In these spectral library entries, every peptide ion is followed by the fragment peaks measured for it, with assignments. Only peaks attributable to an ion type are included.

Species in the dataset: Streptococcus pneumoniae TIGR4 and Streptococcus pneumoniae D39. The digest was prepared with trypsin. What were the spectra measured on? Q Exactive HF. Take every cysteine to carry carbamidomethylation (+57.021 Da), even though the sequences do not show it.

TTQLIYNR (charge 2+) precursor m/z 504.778
74.060 = 29 [a1] | 86.097 = 83 [immonium L/I]
101.072 = 53 [immonium Q] | 136.076 = 44 [immonium Y]
158.093 = 18 [y1-NH3] | 175.118 = 100 [y1]
185.092 = 29 [b2-H2O] | 203.104 = 17 [b2]
272.137 = 14 [y2-NH3] | 313.151 = 17 [b3-H2O]
395.216 = 10 [y6-NH3^2] | 452.224 = 59 [y3]
565.309 = 61 [y4] | 678.391 = 37 [y5]
806.461 = 20 [y6]
Certainty: 99%

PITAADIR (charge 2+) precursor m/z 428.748
70.064 = 88 [immonium P] | 86.097 = 18 [immonium L/I]
145.098 = 3 [internal TA-CO] | 158.093 = 2 [y1-NH3]
173.093 = 5 [internal TA] | 175.119 = 19 [y1]
183.149 = 97 [a2] | 211.144 = 17 [b2]
215.139 = 4 [internal IT] | 258.111 = 3 [internal AAD]
271.178 = 7 [y2-NH3] | 288.203 = 100 [y2]
294.182 = 2 [b3-H2O] | 312.194 = 5 [b3]
474.268 = 2 [y4] | 545.300 = 5 [y5]
646.351 = 19 [y6]
Certainty: 99%